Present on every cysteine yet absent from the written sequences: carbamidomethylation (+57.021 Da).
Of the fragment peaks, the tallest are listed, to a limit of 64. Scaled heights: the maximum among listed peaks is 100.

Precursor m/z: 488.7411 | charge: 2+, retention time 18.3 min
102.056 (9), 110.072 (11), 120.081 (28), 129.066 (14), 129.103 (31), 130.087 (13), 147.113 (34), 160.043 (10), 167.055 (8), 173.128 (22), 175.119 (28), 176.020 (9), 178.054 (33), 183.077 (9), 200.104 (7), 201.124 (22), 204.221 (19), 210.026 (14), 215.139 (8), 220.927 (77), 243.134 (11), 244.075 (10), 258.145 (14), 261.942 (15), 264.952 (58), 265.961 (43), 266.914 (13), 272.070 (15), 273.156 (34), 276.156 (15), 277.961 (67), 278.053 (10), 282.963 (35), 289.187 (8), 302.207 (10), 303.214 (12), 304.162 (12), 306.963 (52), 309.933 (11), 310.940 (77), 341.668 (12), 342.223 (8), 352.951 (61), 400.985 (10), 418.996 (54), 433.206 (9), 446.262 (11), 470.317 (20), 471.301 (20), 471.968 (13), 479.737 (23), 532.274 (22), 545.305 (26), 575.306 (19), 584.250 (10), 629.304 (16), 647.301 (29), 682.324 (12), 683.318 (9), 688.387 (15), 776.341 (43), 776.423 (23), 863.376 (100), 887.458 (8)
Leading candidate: QCIEAVEK
Estimated confidence: good, 90%
Molecular formula: C40H69N11O15S
Theoretical neutral mass: 975.4695 Da
Intensity explained: 15%
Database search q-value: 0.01
Protein: Rho GTPase-activating protein 15 (ARHGAP15, Q53QZ3)
Residues: 300-307
Taxon: Homo sapiens
Measured neutral mass: 975.468 Da
Stretches of unproven order: Q1-C2, A5-V6
Fragment assignments:
102.056 9 imm. E
110.072 11 ?
120.081 28 ?
129.066 14 ?
129.103 31 y1-H2O
130.087 13 y1-NH3
147.113 34 y1
160.043 10 ?
167.055 8 ?
173.128 22 ?
175.119 28 ?
176.020 9 ?
178.054 33 ?
183.077 9 ?
200.104 7 ?
201.124 22 ?
204.221 19 ?
210.026 14 ?
215.139 8 ?
220.927 77 ?
243.134 11 ?
244.075 10 ?
258.145 14 y2-H2O
261.942 15 ?
264.952 58 ?
265.961 43 ?
266.914 13 ?
272.070 15 b2-NH3
273.156 34 ?
276.156 15 y2
277.961 67 ?
278.053 10 ?
282.963 35 ?
289.187 8 ?
302.207 10 ?
303.214 12 ?
304.162 12 ?
306.963 52 ?
309.933 11 ?
310.940 77 ?
341.668 12 ?
342.223 8 ?
352.951 61 ?
400.985 10 ?
418.996 54 ?
433.206 9 ?
446.262 11 y4
470.317 20 ?
471.301 20 ?
471.968 13 ?
479.737 23 prec-H2O++
532.274 22 ?
545.305 26 ?
575.306 19 y5
584.250 10 b5-H2O
629.304 16 ?
647.301 29 ?
682.324 12 ?
683.318 9 b6-H2O
688.387 15 y6
776.341 43 ?
776.423 23 ?
863.376 100 ?
887.458 8 ?

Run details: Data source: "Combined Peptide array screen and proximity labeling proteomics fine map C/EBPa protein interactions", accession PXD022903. Derived from Homo sapiens. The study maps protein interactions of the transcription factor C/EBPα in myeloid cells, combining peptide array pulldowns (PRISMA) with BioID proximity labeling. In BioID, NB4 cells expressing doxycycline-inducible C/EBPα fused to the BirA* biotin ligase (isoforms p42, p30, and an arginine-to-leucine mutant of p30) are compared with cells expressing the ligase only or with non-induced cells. Sample conditions: strain: NB4; material: cells; extract: neutravidin pulldown of biotinylated proteins; method: BioID, label-free DDA, Q Exactive HF-X. The sample was digested using trypsin. Fragmentation: HCD.